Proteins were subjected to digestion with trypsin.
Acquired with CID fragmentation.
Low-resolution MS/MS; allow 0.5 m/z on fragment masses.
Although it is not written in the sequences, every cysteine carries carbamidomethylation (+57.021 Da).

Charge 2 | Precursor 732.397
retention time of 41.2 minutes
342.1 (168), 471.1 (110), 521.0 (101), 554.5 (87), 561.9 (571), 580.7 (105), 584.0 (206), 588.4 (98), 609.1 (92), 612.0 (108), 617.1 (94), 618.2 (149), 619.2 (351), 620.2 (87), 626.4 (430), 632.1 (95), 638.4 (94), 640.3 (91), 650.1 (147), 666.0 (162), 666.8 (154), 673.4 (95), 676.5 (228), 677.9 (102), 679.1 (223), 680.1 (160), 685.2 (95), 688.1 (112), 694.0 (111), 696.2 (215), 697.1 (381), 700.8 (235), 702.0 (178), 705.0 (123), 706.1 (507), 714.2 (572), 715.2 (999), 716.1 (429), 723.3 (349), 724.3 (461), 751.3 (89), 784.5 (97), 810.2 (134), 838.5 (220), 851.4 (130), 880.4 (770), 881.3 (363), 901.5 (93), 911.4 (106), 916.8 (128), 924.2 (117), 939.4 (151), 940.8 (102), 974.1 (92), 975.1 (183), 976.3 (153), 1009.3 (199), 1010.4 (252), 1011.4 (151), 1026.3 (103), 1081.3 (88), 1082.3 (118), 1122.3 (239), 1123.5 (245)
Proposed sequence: ILDIEPTEIHQR (prob. 90%)
PTMs: none | Elemental formula: C64H106N18O21 | Bond coverage: 5 of 11 | Precursor neutral mass: 1462.779 Da | Order taken from the database: P6-E8, I9-R12
Explained peaks:
342.1 (168) [b3], 471.1 (110) [n/a], 521.0 (101) [n/a], 554.5 (87) [n/a], 561.9 (571) [y9^2], 580.7 (105) [n/a], 584.0 (206) [n/a], 588.4 (98) [n/a], 609.1 (92) [n/a], 612.0 (108) [n/a], 617.1 (94) [n/a], 618.2 (149) [n/a], 619.2 (351) [y10^2], 620.2 (87) [n/a], 626.4 (430) [n/a], 632.1 (95) [n/a], 638.4 (94) [n/a], 640.3 (91) [n/a], 650.1 (147) [n/a], 666.0 (162) [n/a], 666.8 (154) [n/a], 673.4 (95) [n/a], 676.5 (228) [n/a], 677.9 (102) [n/a], 679.1 (223) [n/a], 680.1 (160) [n/a], 685.2 (95) [n/a], 688.1 (112) [n/a], 694.0 (111) [n/a], 696.2 (215) [n/a], 697.1 (381) [n/a], 700.8 (235) [n/a], 702.0 (178) [n/a], 705.0 (123) [n/a], 706.1 (507) [n/a], 714.2 (572) [n/a], 715.2 (999) [n/a], 716.1 (429) [n/a], 723.3 (349) [prec-18^2], 724.3 (461) [prec-17^2], 751.3 (89) [n/a], 784.5 (97) [n/a], 810.2 (134) [n/a], 838.5 (220) [n/a], 851.4 (130) [n/a], 880.4 (770) [y7], 881.3 (363) [y7 iso1], 901.5 (93) [n/a], 911.4 (106) [b8], 916.8 (128) [n/a], 924.2 (117) [n/a], 939.4 (151) [n/a], 940.8 (102) [n/a], 974.1 (92) [n/a], 975.1 (183) [n/a], 976.3 (153) [n/a], 1009.3 (199) [y8], 1010.4 (252) [n/a], 1011.4 (151) [n/a], 1026.3 (103) [n/a], 1081.3 (88) [n/a], 1082.3 (118) [n/a], 1122.3 (239) [y9], 1123.5 (245) [n/a]